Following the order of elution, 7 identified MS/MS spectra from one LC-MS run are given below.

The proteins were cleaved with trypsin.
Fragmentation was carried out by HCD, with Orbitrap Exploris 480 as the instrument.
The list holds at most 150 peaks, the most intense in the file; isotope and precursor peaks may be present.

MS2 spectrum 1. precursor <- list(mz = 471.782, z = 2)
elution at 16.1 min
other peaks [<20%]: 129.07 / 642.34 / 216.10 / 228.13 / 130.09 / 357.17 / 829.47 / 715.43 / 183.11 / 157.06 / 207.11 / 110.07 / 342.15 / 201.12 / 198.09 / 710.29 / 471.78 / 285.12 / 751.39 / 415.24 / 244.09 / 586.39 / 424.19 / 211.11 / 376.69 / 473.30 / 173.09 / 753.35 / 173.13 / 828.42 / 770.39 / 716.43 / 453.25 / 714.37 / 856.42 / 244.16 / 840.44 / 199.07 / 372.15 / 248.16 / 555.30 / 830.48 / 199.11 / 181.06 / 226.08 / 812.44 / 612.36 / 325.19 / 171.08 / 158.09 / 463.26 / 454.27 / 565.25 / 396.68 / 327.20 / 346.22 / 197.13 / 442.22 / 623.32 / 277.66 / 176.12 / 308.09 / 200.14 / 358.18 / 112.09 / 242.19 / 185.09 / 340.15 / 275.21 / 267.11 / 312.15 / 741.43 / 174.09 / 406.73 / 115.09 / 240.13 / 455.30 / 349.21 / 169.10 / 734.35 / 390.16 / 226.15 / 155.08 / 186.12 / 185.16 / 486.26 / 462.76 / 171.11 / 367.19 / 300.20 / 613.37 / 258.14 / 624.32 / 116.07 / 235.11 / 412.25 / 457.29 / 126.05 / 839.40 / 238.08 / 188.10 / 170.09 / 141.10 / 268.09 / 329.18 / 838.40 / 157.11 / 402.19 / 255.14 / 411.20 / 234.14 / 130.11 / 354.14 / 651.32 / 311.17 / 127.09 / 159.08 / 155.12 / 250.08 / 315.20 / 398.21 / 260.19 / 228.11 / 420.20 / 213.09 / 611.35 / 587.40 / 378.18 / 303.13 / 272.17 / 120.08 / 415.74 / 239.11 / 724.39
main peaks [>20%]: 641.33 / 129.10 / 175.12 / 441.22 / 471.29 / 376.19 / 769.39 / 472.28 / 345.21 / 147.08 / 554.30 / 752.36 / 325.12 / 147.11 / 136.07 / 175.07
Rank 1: LNELKPTK
Probability: 98%
Mods: none
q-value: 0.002
Peak assignments: 129.10 (y1-18), 130.09 (y1-17), 130.11 (y1-18 13C), 147.11 (y1), 200.14 (a2), 211.11 (b2-17), 228.13 (b2), 248.16 (y2), 327.20 (y3-18), 329.18 (a3), 340.15 (b3-17), 345.21 (y3), 346.22 (y3 13C), 349.21 (y6-18(2+)), 357.17 (b3), 358.18 (b3 13C), 406.73 (y7-17(2+)), 415.24 (y7(2+)), 415.74 (y7(2+) 13C), 455.30 (y4-18), 471.78 (prec(2+)), 586.39 (y5), 587.40 (y5 13C), 715.43 (y6), 716.43 (y6 13C), 812.44 (y7-17), 829.47 (y7), 830.48 (y7 13C)

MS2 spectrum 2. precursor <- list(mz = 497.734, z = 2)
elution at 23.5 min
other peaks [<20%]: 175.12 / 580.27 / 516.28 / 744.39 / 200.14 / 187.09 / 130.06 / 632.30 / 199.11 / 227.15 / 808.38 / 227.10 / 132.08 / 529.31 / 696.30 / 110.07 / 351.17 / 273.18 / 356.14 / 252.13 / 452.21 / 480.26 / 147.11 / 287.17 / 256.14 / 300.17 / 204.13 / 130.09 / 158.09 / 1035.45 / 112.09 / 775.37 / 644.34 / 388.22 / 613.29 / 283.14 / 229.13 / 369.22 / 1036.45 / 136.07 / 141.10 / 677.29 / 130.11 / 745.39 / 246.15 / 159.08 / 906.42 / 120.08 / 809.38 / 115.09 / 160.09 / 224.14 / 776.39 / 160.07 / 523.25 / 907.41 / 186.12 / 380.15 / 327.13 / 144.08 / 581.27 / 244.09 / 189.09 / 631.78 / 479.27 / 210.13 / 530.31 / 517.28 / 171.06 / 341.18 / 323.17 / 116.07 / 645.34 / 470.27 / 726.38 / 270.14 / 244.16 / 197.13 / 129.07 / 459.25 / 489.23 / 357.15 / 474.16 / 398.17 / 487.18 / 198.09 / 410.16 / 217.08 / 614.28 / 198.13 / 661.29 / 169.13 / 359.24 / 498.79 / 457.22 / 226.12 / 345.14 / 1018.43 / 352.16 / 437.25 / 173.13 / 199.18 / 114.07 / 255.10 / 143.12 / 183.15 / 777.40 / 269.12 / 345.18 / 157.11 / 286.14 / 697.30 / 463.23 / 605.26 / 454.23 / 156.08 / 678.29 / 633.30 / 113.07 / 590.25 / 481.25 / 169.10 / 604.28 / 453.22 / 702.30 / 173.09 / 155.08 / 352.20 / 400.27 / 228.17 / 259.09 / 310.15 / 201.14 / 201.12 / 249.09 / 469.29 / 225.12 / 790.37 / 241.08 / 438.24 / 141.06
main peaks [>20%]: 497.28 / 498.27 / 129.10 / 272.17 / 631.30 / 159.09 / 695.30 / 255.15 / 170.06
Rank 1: WIDGATM[+15.9949]GK
Probability: 99%
Mods: oxidation on M7
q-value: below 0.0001
Peak assignments: 129.10 (y1-18), 130.09 (y1-17), 130.11 (y1-18 13C), 147.11 (y1), 159.09 (imm. W), 160.09 (imm. W 13C), 186.12 (y2-18), 204.13 (y2), 244.09 (int(DGA)), 272.17 (a2), 273.18 (a2 13C), 287.17 (y3-64), 300.17 (b2), 345.14 (int(DGAT)), 351.17 (y3), 388.22 (y4-64), 452.21 (y4), 459.25 (y5-64), 489.23 (prec-17(2+)), 516.28 (y6-64), 517.28 (y6-64 13C), 523.25 (y5), 580.27 (y6), 581.27 (y6 13C), 631.30 (y7-64), 632.30 (y7-64 13C), 633.30 (y7-64 13C2), 677.29 (y7-18), 678.29 (y7-18 13C), 695.30 (y7), 696.30 (y7 13C), 697.30 (y7 13C2), 744.39 (y8-64), 745.39 (y8-64 13C), 790.37 (y8-18), 808.38 (y8), 809.38 (y8 13C)
Likely also present: VKPEEMMDERPK [z=3] - 228.17 (b2), 244.16 (y2), 400.27 (y3), 529.31 (y4), 775.37 (y6), 906.42 (y7), 1035.45 (y8)

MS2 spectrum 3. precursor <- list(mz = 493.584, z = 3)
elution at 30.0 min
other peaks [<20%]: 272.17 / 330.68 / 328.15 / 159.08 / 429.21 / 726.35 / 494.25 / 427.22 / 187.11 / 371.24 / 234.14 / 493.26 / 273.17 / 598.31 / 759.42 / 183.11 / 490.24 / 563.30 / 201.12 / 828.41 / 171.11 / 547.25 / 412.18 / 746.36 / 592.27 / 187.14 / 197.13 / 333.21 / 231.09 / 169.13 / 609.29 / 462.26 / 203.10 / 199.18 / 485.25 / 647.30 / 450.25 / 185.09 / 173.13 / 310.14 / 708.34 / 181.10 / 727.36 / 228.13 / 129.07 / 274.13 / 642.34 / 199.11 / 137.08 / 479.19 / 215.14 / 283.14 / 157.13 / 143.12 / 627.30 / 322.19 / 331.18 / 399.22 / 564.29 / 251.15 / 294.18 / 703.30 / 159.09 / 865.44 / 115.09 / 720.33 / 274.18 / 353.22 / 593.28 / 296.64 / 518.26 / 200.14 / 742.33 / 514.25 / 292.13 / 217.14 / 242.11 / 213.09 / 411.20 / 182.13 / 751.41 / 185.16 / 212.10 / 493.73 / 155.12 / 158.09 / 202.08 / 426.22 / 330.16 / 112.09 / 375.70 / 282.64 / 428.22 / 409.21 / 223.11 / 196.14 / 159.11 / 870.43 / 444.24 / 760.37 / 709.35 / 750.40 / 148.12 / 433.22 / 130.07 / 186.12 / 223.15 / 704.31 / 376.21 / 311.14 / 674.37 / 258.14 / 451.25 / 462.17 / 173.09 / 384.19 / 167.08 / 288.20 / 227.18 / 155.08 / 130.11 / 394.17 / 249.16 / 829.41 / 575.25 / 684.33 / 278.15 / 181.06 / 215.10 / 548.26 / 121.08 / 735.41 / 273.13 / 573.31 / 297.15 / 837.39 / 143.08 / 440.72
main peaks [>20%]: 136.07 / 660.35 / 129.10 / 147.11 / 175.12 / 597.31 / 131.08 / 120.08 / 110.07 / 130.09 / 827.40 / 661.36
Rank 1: IGGSNYQVPTEVSK
Probability: 99%
Mods: none
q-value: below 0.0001
Peak assignments: 129.10 (y1-18), 130.09 (y1-17), 130.11 (y1-18 13C), 136.07 (imm. Y), 137.08 (imm. Y 13C), 143.12 (a2), 147.11 (y1), 148.12 (y1 13C), 171.11 (b2), 200.14 (a3), 202.08 (int(GGS)), 228.13 (b3), 234.14 (y2), 297.15 (b4-18), 310.14 (int(PTE-18)), 328.15 (int(PTE)), 330.16 (int(TEV)), 330.68 (y6(2+)), 331.18 (y6(2+) 13C), 333.21 (y3), 411.20 (b5-18), 412.18 (b5-17), 427.22 (int(VPTE)), 429.21 (b5), 462.26 (y4), 514.25 (int(PTEVS)), 563.30 (y5), 575.25 (b6-17), 592.27 (b6), 593.28 (b6 13C), 642.34 (y6-18), 660.35 (y6), 661.36 (y6 13C), 703.30 (b7-17), 704.31 (b7-17 13C), 720.33 (b7), 759.42 (y7)

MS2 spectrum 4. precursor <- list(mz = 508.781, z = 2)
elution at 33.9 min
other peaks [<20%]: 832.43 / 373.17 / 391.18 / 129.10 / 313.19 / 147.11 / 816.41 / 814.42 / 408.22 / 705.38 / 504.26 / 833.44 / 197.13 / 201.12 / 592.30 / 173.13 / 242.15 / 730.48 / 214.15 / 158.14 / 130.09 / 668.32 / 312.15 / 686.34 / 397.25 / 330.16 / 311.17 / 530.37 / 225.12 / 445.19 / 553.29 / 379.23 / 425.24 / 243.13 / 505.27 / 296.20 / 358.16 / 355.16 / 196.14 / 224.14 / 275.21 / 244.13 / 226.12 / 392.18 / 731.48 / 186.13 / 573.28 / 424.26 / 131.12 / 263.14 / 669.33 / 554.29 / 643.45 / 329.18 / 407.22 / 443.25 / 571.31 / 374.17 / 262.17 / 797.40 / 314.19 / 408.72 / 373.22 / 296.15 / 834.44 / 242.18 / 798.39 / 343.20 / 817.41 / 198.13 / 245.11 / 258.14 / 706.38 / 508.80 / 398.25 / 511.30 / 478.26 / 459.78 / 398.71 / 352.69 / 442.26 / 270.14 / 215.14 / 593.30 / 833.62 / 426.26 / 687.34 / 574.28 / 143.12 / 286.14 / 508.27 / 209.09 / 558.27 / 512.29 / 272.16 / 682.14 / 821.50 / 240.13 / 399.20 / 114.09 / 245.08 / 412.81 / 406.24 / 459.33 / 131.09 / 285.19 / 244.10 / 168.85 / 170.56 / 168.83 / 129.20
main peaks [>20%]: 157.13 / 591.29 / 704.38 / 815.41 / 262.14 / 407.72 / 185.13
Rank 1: AIQLSLEDK
Probability: 99%
Mods: none
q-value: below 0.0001
Peak assignments: 129.10 (y1-18), 130.09 (y1-17), 131.09 (y1-17 13C), 147.11 (y1), 157.13 (a2), 158.14 (a2 13C), 173.13 (int(LS-28)), 185.13 (b2), 186.13 (b2 13C), 201.12 (int(LS)), 214.15 (int(IQ-28)), 215.14 (int(LE-28)), 225.12 (int(LE-18)), 242.15 (int(IQ)), 243.13 (int(LE)), 244.13 (y2-18), 245.11 (y2-17), 262.14 (y2), 263.14 (y2 13C), 285.19 (a3), 296.15 (y5(2+)), 311.17 (int(QLS-18)), 312.15 (int(SLE-18)), 313.19 (b3), 314.19 (b3 13C), 329.18 (int(QLS)), 330.16 (int(SLE)), 352.69 (y6(2+)), 358.16 (int(LED)), 373.17 (y3-18), 374.17 (y3-18 13C), 391.18 (y3), 392.18 (y3 13C), 407.72 (y7-18(2+)), 408.22 (y7-18(2+) 13C), 408.72 (y7-18(2+) 13C2), 426.26 (b4), 443.25 (int(LSLE)), 445.19 (int(SLED)), 504.26 (y4), 505.27 (y4 13C), 573.28 (y5-18), 591.29 (y5), 592.30 (y5 13C), 593.30 (y5 13C2), 704.38 (y6), 705.38 (y6 13C), 706.38 (y6 13C2), 814.42 (y7-18), 815.41 (y7-17), 816.41 (y7-17 13C), 817.41 (y7-17 13C2), 832.43 (y7), 833.44 (y7 13C), 834.44 (y7 13C2)

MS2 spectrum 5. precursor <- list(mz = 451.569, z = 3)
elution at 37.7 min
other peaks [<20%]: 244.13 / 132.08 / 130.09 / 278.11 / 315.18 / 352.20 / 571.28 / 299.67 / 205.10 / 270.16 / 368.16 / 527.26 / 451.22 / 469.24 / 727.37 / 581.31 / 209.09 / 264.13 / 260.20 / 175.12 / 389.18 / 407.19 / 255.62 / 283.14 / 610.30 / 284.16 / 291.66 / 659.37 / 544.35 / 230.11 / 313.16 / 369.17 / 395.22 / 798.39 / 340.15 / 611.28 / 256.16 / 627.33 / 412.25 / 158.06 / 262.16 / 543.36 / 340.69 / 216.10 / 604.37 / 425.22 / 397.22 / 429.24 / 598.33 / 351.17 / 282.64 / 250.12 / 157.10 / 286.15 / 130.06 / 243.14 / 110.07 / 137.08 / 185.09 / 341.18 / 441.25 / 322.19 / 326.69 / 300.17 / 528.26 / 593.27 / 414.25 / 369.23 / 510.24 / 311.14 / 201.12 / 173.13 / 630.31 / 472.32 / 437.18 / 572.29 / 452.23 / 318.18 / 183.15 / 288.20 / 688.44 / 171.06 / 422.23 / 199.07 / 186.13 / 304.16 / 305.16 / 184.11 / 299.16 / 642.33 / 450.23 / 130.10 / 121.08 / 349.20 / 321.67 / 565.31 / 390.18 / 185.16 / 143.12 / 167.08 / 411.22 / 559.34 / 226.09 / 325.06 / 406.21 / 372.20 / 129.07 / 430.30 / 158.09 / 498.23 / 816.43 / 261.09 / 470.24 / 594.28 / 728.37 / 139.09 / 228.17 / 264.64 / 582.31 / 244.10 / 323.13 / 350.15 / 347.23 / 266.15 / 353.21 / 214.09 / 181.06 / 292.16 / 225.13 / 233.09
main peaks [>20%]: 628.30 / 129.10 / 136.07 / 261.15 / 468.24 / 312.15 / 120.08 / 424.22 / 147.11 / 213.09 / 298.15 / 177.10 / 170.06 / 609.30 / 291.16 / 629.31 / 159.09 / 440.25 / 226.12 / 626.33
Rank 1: WKPDVVGFYNK
Probability: 99%
Mods: none
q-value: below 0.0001
Peak assignments: 120.08 (imm. F), 121.08 (imm. F 13C), 129.10 (y1-18), 130.09 (y1-17), 130.10 (y1-18 13C), 136.07 (imm. Y), 137.08 (imm. Y 13C), 147.11 (y1), 157.10 (int(VG)), 158.09 (b2(2+)), 159.09 (imm. W), 177.10 (int(GF-28)), 185.09 (int(PD-28)), 205.10 (int(GF)), 213.09 (int(PD)), 214.09 (int(PD) 13C), 243.14 (y2-18), 244.13 (y2-17), 250.12 (int(YN-28)), 255.62 (b4-17(2+)), 256.16 (int(VVG)), 261.15 (y2), 262.16 (y2 13C), 264.13 (b4(2+)), 264.64 (b4(2+) 13C), 278.11 (int(YN)), 283.14 (int(FY-28)), 286.15 (y4(2+)), 298.15 (b2-17), 299.16 (b2-17 13C), 304.16 (int(VGF)), 305.16 (b5-17(2+)), 311.14 (int(FY)), 312.15 (int(PDV)), 313.16 (int(PDV) 13C), 315.18 (b2), 368.16 (int(GFY)), 407.19 (y3-17), 411.22 (int(PDVV)), 424.22 (y3), 425.22 (y3 13C), 440.25 (int(KPDV)), 441.25 (int(KPDV) 13C), 468.24 (int(PDVVG)), 469.24 (int(PDVVG) 13C), 510.24 (b4-17), 527.26 (b4), 528.26 (b4 13C), 571.28 (y4), 572.29 (y4 13C), 598.33 (a5), 609.30 (b5-17), 610.30 (b5-17 13C), 611.28 (y5-17), 626.33 (b5), 627.33 (b5 13C), 628.30 (y5), 629.31 (y5 13C), 630.31 (y5 13C2), 727.37 (y6)

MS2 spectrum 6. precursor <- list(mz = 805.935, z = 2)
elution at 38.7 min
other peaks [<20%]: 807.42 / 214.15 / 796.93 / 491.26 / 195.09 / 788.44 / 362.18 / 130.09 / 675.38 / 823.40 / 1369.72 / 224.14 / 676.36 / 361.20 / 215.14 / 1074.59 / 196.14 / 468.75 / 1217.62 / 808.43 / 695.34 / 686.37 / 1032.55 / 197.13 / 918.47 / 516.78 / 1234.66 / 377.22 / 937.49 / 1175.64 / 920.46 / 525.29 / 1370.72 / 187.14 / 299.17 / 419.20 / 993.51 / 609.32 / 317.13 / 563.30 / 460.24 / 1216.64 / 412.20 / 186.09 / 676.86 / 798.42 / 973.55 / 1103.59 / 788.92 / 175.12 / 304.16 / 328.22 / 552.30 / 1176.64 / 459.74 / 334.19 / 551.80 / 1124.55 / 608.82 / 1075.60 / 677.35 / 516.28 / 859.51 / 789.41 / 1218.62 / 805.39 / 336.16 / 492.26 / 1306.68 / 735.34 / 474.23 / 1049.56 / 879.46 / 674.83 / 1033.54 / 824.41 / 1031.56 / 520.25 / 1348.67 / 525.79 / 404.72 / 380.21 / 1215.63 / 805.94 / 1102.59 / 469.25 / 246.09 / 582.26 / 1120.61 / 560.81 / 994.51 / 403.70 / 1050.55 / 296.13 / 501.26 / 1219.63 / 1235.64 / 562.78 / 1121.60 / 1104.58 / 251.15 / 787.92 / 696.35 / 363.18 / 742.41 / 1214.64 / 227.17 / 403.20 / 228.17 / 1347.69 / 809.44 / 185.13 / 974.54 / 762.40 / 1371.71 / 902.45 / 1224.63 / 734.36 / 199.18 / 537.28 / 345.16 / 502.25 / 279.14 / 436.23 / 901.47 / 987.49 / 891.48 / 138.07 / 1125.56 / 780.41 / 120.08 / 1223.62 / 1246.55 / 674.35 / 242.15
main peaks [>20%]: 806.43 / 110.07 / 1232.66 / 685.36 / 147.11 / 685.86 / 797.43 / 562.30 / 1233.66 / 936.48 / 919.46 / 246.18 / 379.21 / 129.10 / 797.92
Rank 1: QLHGTTNALIANMVK
Probability: 99%
Mods: none
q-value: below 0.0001
Peak assignments: 110.07 (imm. H), 129.10 (y1-18), 130.09 (y1-17), 147.11 (y1), 185.13 (int(AL)), 186.09 (int(NA)), 195.09 (int(HG)), 199.18 (int(LI-28)), 214.15 (a2), 224.14 (b2-18), 227.17 (int(LI)), 228.17 (y2-18), 242.15 (b2), 246.09 (int(NM)), 246.18 (y2), 251.15 (int(LH)), 299.17 (int(NAL)), 317.13 (int(ANM)), 345.16 (int(NMV)), 361.20 (b3-18), 362.18 (b3-17), 363.18 (b3-17 13C), 377.22 (y3), 379.21 (b3), 380.21 (b3 13C), 403.20 (b8-18(2+)), 403.70 (b8-17(2+)), 412.20 (b8(2+)), 419.20 (b4-17), 436.23 (b4), 459.74 (b9-18(2+)), 460.24 (b9-17(2+)), 468.75 (b9(2+)), 469.25 (b9(2+) 13C), 474.23 (y4-17), 491.26 (y4), 516.28 (b10-18(2+)), 516.78 (b10-17(2+)), 520.25 (b5-17), 525.29 (b10(2+)), 525.79 (b10(2+) 13C), 537.28 (b5), 551.80 (b11-18(2+)), 552.30 (b11-17(2+)), 560.81 (b11(2+)), 562.30 (y5), 563.30 (y5 13C), 608.82 (b12-18(2+)), 609.32 (b12-18(2+) 13C), 674.35 (b13-18(2+)), 674.83 (b13-17(2+)), 675.38 (y6), 676.36 (y13-18(2+)), 676.86 (y13-17(2+)), 677.35 (y13-17(2+) 13C), 685.36 (y13(2+)), 685.86 (y13(2+) 13C), 686.37 (y13(2+) 13C2), 734.36 (b7-18), 735.34 (b7-17), 796.93 (prec-18(2+)), 797.43 (prec-17(2+)), 797.92 (prec-17(2+) 13C), 798.42 (prec-17(2+) 13C2), 805.94 (prec(2+)), 823.40 (b8), 824.41 (b8 13C), 859.51 (y8), 918.47 (b9-18), 919.46 (b9-17), 920.46 (b9-17 13C), 936.48 (b9), 937.49 (b9 13C), 973.55 (y9), 974.54 (y9 13C), 1031.56 (b10-18), 1032.55 (b10-17), 1049.56 (b10), 1074.59 (y10), 1075.60 (y10 13C), 1102.59 (b11-18), 1103.59 (b11-17), 1120.61 (b11), 1121.60 (b11 13C), 1175.64 (y11), 1176.64 (y11 13C), 1214.64 (y12-18), 1215.63 (y12-17), 1216.64 (b12-18), 1217.62 (b12-17), 1218.62 (b12-17 13C), 1219.63 (b12-17 13C2), 1232.66 (y12), 1233.66 (y12 13C), 1234.66 (y12 13C2), 1347.69 (b13-18), 1348.67 (b13-17), 1369.72 (y13), 1370.72 (y13 13C), 1371.71 (y13 13C2)

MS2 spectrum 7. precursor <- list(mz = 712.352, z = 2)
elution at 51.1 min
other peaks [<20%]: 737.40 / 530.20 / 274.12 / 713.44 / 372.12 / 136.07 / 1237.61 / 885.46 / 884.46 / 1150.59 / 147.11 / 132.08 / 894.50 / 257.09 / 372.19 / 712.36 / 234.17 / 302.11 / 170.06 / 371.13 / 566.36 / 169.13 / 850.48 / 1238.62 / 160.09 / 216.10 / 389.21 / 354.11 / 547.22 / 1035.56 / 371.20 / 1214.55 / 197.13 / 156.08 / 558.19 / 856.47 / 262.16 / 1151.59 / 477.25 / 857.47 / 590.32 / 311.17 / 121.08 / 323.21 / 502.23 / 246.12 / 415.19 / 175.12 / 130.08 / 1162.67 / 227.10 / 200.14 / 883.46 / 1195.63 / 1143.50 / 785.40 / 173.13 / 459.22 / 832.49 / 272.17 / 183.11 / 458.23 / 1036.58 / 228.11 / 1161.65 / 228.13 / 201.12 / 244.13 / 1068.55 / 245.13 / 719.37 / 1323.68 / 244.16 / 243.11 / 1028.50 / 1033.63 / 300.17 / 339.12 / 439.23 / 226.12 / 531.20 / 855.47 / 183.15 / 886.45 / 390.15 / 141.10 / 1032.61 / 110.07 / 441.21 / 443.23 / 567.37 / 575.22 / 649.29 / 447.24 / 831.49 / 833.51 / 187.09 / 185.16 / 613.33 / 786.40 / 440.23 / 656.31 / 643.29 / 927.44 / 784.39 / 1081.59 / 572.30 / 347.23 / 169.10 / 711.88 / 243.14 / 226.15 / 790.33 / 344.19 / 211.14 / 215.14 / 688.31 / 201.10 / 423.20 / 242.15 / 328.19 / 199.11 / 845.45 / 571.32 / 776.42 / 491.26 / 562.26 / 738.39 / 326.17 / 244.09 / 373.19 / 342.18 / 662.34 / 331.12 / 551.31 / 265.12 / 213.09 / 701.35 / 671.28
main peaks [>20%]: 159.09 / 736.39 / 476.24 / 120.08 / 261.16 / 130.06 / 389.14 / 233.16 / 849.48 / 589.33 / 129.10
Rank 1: WSDWIFLSQNK
Probability: 99%
Mods: none
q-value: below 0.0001
Peak assignments: 120.08 (imm. F), 121.08 (imm. F 13C), 129.10 (y1-18), 130.08 (y1-17), 147.11 (y1), 159.09 (imm. W), 160.09 (imm. W 13C), 173.13 (int(LS-28)), 183.11 (int(LS-18)), 201.12 (int(LS)), 216.10 (int(SQ)), 243.11 (int(QN)), 244.13 (y2-17), 246.12 (a2), 261.16 (y2), 262.16 (y2 13C), 274.12 (b2), 302.11 (int(DW)), 371.13 (b3-18), 371.20 (y3-18), 372.19 (y3-17), 389.14 (b3), 389.21 (y3), 390.15 (b3 13C), 415.19 (int(DWI)), 447.24 (int(WIF)), 458.23 (y4-18), 459.22 (y4-17), 476.24 (y4), 477.25 (y4 13C), 502.23 (int(SDWI)), 547.22 (a4), 562.26 (int(DWIF)), 571.32 (y5-18), 572.30 (y5-17), 575.22 (b4), 589.33 (y5), 688.31 (b5), 719.37 (y6-17), 736.39 (y6), 737.40 (y6 13C), 849.48 (y7), 850.48 (y7 13C), 1035.56 (y8), 1150.59 (y9), 1151.59 (y9 13C), 1237.61 (y10), 1238.62 (y10 13C)